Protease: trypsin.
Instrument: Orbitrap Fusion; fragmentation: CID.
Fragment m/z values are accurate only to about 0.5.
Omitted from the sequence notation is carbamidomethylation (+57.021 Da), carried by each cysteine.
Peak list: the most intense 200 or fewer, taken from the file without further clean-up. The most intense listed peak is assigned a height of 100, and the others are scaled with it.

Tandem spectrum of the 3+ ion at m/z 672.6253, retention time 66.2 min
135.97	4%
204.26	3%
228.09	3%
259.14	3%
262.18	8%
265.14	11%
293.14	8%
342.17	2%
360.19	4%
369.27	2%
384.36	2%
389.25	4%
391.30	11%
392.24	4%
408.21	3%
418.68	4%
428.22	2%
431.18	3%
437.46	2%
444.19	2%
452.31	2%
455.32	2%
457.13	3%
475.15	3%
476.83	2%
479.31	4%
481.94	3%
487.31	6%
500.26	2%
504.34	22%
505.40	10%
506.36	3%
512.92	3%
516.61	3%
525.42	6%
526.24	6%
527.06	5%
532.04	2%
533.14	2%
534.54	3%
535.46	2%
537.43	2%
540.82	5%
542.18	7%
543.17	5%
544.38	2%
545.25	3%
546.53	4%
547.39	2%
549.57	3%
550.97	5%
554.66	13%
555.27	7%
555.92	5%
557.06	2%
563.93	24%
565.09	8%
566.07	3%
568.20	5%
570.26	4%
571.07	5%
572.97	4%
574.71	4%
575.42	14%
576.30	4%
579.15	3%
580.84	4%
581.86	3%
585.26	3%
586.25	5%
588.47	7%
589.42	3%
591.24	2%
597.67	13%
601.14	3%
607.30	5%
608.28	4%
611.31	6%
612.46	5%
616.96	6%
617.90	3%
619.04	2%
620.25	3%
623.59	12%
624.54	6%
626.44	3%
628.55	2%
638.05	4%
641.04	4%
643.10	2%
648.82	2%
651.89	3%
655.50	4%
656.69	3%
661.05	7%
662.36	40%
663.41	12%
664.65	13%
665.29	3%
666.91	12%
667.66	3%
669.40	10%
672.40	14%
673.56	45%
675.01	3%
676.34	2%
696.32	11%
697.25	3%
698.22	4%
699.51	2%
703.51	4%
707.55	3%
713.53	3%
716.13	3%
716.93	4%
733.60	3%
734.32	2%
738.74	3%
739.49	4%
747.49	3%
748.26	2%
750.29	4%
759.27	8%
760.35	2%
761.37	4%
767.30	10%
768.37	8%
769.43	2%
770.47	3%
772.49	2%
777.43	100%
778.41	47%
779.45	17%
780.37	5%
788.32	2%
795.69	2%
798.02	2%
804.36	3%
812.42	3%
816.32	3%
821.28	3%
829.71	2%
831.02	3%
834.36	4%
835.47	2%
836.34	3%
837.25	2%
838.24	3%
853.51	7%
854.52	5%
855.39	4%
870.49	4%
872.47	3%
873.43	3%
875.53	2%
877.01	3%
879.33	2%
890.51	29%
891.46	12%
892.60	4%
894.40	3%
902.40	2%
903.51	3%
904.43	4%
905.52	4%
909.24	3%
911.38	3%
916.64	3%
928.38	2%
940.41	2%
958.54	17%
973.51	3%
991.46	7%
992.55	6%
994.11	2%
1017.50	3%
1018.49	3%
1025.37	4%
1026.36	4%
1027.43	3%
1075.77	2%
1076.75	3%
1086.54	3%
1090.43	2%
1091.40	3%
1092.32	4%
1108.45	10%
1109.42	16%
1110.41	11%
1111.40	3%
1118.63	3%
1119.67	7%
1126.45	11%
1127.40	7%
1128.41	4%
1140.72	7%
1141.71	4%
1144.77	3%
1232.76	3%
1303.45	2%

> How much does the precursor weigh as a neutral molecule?
It is 2014.854 Da, since (m/z − 1.00728) × 3 gives that value.

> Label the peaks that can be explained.
y2 +SR 262.18, y3 +E 391.30, y4 +L 504.34, y5 +A 575.42, y6 +S 662.36, y7 +D 777.43, y8 +L 890.51, b2 +YE 293.14, b3 +D 408.21, b4 +C 568.20, b5 +Q 696.32, b6 +A 767.30, b8 +SG 911.38, b9 +N 1025.37, b10 +T 1126.45, b10++ 563.93, b10-H2O 1108.45, b10-NH3 1109.42, b10-H2O++ 554.66, a2 265.14, precursor-H2O+++ 666.91, y3 M+1 392.24, y4 M+1 505.40, y5 M+1 576.30, y6 M+1 663.41, b5 M+1 697.25, y7 M+1 778.41, y8 M+1 891.46, b10-NH3 M+1 1110.41, b10 M+1 1127.40

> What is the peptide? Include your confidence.
YEDCQASGNTLDSALESR (99%)

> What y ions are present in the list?
y2, y3, y4, y5, y6, y7 and y8.

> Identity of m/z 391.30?
m/z 391.30 corresponds to y3, i.e. the last 3 residues (ESR), charge 1+.